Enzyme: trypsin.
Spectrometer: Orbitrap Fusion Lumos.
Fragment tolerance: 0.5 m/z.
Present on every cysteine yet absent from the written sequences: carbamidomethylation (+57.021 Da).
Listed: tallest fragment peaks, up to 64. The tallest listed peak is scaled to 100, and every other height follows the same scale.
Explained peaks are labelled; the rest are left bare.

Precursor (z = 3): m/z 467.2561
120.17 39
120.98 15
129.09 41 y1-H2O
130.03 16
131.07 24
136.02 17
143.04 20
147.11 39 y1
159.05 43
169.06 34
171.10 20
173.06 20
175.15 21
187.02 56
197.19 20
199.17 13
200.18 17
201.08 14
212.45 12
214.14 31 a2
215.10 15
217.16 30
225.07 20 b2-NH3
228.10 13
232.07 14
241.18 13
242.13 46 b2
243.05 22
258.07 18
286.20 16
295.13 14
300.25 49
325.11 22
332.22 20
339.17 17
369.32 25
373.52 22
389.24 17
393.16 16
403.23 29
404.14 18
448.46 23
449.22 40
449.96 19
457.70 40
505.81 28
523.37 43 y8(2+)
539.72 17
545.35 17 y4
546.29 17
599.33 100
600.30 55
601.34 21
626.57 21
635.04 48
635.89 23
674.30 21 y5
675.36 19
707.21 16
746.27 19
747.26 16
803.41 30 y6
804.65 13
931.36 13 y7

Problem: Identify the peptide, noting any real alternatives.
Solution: IQINQEEERLK (prob. 0.90); else QEEVLARAVQEK (prob. 0.05)

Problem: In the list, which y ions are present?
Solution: y1, y4, y5, y6, y7 and y8.

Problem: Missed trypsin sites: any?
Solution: The sequence shows 1: after R9.

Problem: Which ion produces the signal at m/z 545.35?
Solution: At m/z 545.35: y4, corresponding to the last 4 residues (ERLK), charge 1+.

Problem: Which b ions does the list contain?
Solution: b2.